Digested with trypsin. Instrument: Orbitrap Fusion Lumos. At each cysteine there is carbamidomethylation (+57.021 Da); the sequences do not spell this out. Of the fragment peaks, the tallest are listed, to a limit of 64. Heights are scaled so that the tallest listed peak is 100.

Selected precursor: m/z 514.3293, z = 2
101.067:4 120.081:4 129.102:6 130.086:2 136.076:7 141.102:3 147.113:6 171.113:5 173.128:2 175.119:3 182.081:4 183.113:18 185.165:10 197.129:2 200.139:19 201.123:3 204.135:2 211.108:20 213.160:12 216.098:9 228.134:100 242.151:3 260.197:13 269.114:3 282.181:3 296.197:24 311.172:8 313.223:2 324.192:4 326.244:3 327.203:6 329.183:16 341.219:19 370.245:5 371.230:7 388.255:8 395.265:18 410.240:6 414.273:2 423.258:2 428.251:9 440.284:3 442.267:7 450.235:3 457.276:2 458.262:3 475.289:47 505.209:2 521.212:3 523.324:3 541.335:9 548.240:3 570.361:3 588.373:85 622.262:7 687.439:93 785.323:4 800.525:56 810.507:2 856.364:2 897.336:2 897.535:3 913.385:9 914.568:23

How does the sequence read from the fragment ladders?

Taking the precursor at m/z 514.3293 with its charge of 2+, we get a neutral mass of 1026.644 Da.

y-ion ladder, read starting at the C-terminus, from H2O plus a proton (19.018):
y1 147.113: +128.095 = K
y2 260.197: +113.084 = L/I
y3 388.255: +128.058 = Q
y4 475.289: +87.034 = S
y5 588.373: +113.084 = L/I
y6 687.439: +99.066 = V
y7 800.525: +113.086 = L/I
y8 914.568: +114.043 = N
Between the last y ion and the whole peptide (MH+): 113.08 = L/I

b ladder from the N-terminus, baseline proton = 1.007:
b2 228.134: +227.127 = tentatively A + R, or L/I + N, or Q + V, order unknown
b3 341.219: +113.085 = L/I
b4 440.284: +99.065 = V

The spectrum matches LNIVISQLK, whose calculated mass is 1026.644 Da. The steps do not tell L from I, so the letters chosen there are not shown by the ladders.

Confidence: 0.99
Peak labels: 129.10 = y1-H2O, 130.09 = y1-NH3, 147.11 = y1, 173.13 = internal-IS-CO, 183.11 = internal-IS-H2O, 185.17 = internal-IV-CO, 200.14 = a2, 201.12 = internal-IS, 211.11 = b2-NH3, 213.16 = internal-IV, 216.10 = internal-SQ, 228.13 = b2, 242.15 = internal-QL, 260.20 = y2, 311.17 = internal-ISQ-H2O, 313.22 = a3, 324.19 = b3-NH3, 326.24 = internal-IVI, 327.20 = internal-NIV, 329.18 = internal-ISQ, 341.22 = b3, 370.25 = y3-H2O, 371.23 = y3-NH3, 388.26 = y3, 423.26 = b4-NH3, 428.25 = internal-VISQ, 440.28 = b4, 442.27 = internal-ISQL, 457.28 = y4-H2O, 458.26 = y4-NH3, 475.29 = y4, 570.36 = y5-H2O, 588.37 = y5, 687.44 = y6, 800.53 = y7, 897.54 = y8-NH3, 914.57 = y8